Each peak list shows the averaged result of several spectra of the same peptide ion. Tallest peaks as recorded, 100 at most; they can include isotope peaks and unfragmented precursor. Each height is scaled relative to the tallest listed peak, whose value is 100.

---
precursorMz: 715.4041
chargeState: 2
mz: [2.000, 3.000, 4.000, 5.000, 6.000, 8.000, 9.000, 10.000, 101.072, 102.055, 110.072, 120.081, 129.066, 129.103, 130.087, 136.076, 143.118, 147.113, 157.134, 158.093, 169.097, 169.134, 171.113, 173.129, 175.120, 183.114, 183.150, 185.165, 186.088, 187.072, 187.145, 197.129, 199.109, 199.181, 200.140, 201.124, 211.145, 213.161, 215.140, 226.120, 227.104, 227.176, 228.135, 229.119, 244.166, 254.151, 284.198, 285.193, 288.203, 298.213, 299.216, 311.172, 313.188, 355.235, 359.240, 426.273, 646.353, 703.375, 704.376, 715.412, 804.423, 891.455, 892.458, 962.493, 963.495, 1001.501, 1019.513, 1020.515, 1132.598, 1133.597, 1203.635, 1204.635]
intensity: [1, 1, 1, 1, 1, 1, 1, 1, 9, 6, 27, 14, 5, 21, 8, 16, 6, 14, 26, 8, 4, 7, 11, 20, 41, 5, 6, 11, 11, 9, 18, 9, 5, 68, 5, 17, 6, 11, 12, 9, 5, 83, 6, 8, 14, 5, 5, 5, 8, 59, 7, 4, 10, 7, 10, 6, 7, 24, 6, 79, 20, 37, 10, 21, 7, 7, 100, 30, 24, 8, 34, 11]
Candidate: LIAIGASTGGTEAIR
Certainty: confident
Elemental formula: C61H108N18O21; Share of listed intensity explained: 69%; Residues whose order the peaks leave open: G10-E12
Matched peaks: y1+ (175.12), y2+ (288.20), y3+ (359.24), y6+ (646.35), y7+ (703.38), y8+ (804.42), y9+ (891.46), y10+ (962.49), y11+ (1019.51), y12+ (1132.60), y13+ (1203.64), b2+ (227.18), b3+ (298.21), y1-NH3+ (158.09), y11-H2O+ (1001.50), a2+ (199.18), precursor++ (715.41), int. GA-CO (101.07), int. GA (129.07), int. IG-CO (143.12), int. IG (171.11), int. AIGA (313.19), int. IAIG (355.24), imm. E (102.06), b3+ 13C (299.22), y7+ 13C (704.38), y9+ 13C (892.46), y10+ 13C (963.50), y11+ 13C (1020.52), y12+ 13C (1133.60), y13+ 13C (1204.64)

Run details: This one is from Escherichia coli. Fragmentation | HCD.